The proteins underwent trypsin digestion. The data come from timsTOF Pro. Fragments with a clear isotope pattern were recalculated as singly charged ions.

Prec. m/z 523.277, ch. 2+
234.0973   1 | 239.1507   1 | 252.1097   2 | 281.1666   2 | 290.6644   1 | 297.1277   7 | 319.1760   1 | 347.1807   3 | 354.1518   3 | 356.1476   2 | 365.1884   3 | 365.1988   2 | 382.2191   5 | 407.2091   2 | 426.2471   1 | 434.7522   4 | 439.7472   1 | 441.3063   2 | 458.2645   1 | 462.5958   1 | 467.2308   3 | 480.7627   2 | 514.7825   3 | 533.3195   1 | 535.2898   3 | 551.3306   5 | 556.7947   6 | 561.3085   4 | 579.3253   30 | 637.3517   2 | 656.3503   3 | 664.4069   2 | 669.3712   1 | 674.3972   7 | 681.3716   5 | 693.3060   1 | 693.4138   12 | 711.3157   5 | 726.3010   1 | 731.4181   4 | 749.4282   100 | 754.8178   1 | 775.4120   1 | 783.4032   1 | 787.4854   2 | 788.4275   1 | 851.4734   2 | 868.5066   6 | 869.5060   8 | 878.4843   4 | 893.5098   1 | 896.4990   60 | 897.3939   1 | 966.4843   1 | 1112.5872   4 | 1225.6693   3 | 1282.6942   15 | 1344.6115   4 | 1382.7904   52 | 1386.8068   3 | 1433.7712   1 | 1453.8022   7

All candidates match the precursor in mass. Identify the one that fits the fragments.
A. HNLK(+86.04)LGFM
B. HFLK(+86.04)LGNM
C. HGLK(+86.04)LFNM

A.

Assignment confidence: probable
Interpreted peaks: 749.43 b_6, 896.50 b_7, 579.33 b_4, 674.40 b_5-H2O, 297.13 y_2, 868.51 a_7, 681.37 y_5, 551.33 a_4, 731.42 b_6-H2O, 561.31 b_4-H2O, 878.48 b_7-H2O, 354.15 y_3, 365.19 b_3, 467.23 y_4, 347.18 b_3-H2O, 441.31 int LK(+86.04)L, 252.11 b_2, 234.10 b_2-H2O, 439.75 b_7-H2O++